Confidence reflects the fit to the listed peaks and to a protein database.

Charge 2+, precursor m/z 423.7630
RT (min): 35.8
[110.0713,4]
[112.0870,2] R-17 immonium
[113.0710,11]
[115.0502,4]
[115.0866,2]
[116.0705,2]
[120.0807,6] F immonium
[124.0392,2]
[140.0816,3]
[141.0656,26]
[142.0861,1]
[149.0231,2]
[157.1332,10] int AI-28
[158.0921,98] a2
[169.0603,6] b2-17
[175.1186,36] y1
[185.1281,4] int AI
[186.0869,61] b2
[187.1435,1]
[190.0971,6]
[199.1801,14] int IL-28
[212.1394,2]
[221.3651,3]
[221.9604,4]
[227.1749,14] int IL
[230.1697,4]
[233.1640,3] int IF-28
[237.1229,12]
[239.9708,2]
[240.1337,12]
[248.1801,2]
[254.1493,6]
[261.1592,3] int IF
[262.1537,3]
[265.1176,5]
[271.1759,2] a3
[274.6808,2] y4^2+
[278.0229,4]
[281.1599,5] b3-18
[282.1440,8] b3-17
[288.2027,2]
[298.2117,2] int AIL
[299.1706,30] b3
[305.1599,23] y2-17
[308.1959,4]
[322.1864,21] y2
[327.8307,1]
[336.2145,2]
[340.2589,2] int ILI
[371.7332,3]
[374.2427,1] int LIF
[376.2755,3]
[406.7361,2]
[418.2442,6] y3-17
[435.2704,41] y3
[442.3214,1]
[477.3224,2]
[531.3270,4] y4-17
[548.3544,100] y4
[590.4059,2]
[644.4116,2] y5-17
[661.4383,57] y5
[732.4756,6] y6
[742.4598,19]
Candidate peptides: {"NAILIFR": 0.99}
PTMs: none
Formula: C40H67N11O9
Theoretical neutral mass: 845.5123 Da
Explained intensity: 78%
Cleavages seen: 6 of 6
Observed mass: 845.511 Da
Order not fixed by the main ion series: none

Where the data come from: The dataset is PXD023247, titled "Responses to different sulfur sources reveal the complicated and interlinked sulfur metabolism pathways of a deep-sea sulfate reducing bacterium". The sample analysed here came from Oceanidesulfovibrio marinus. Sample conditions: run type: fraction series; strain: CS1; material: cells. Enzyme used for proteolysis: trypsin. Tandem mass spectra were obtained on Q Exactive Plus by means of HCD fragmentation.